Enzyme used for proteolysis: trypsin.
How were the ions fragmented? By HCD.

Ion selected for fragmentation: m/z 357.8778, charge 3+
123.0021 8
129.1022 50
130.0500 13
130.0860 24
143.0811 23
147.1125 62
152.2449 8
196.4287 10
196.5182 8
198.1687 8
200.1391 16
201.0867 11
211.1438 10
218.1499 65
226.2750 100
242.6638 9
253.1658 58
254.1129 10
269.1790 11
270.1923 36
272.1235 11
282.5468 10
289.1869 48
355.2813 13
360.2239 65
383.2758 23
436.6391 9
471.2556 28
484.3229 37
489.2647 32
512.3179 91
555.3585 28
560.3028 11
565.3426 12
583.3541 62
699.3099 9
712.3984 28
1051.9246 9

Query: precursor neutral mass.
1070.612 Da, i.e. (m/z − 1.00728) × 3.

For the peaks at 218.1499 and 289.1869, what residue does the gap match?
The gap equals 71.0370 and corresponds to alanine (A), which has a residue mass of 71.0371.

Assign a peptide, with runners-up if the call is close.
1) LRLEAEAAAK 99%

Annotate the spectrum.
129.1022 y1-H2O+
130.0860 y1-NH3+
143.0811 internal AA
147.1125 y1+
200.1391 y2-H2O+
201.0867 internal EA
218.1499 y2+
253.1658 b2-NH3+
254.1129 internal AEA-H2O
270.1923 b2+
272.1235 internal AEA
289.1869 y3+
355.2813 a3+
360.2239 y4+
383.2758 b3+
471.2556 y5-H2O+
484.3229 a4+
489.2647 y5+
512.3179 b4+
555.3585 a5+
560.3028 y6+
565.3426 b5-H2O+
583.3541 b5+
712.3984 b6+

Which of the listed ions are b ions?
b2, b3, b4, b5 and b6.